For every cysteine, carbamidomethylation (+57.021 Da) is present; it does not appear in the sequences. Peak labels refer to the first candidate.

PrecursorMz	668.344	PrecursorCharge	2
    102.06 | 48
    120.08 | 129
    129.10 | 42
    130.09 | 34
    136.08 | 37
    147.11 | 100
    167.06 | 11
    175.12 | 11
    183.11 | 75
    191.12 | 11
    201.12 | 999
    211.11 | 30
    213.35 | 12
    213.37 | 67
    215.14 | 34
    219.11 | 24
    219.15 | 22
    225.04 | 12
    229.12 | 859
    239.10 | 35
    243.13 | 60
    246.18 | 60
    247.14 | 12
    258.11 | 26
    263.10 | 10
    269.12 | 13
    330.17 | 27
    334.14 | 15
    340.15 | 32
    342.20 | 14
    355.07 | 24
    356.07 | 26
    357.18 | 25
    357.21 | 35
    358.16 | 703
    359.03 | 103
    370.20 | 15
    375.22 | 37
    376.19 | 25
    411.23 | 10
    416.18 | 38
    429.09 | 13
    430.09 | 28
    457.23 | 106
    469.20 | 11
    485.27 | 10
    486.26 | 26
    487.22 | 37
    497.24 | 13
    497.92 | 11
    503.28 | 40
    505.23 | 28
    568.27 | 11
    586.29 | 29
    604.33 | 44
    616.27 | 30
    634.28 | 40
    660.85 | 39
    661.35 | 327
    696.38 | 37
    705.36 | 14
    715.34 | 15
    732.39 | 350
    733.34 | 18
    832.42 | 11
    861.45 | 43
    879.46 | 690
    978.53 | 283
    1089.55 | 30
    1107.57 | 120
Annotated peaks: y1 = 147.11; y2 = 246.18; y3 = 375.22; y4 = 503.28; y5 = 604.33; y6 = 661.35; y7 = 732.39; y8 = 879.46; y9 = 978.53; y10 = 1107.57; b2 = 229.12; b3 = 358.16; b4 = 457.23; y1-H2O = 129.10; y1-NH3 = 130.09; y3-H2O = 357.21; y4-H2O = 485.27; y4-NH3 = 486.26; y8-H2O = 861.45; y10-H2O = 1089.55; b2-H2O = 211.11; b3-H2O = 340.15; b5-H2O = 586.29; a2 = 201.12; a3 = 330.17; int. FA-CO = 191.12; int. LE-CO = 215.14; int. FA = 219.11; int. VF-CO = 219.15; int. LE = 243.13; int. VF = 247.14; int. QE = 258.11; int. LEV = 342.20; int. QEV = 357.18; int. EVF = 376.19; int. GTQE = 416.18; E immonium = 102.06; F immonium = 120.08
Best match: DLEVFAGTQEVK
Probability: 99%
Elemental formula: C59H94N14O21
Matched intensity: 87%
Bonds covered: 10 of 11
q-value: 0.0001
Protein's organism: Mus musculus
Measured neutral mass: 1334.673 Da
Order not shown by the fragments: D1-L2

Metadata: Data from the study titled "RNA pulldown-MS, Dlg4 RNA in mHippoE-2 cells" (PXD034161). Sample origin: Mus musculus. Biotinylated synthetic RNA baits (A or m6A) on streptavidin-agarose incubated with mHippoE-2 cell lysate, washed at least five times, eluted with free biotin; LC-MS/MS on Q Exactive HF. Sample details: strain: mHippoE-2; material: hippocampal cell line lysate; extract: RNA pulldown, streptavidin-agarose, biotin elution. Digest: trypsin. Which instrument? Q Exactive HF.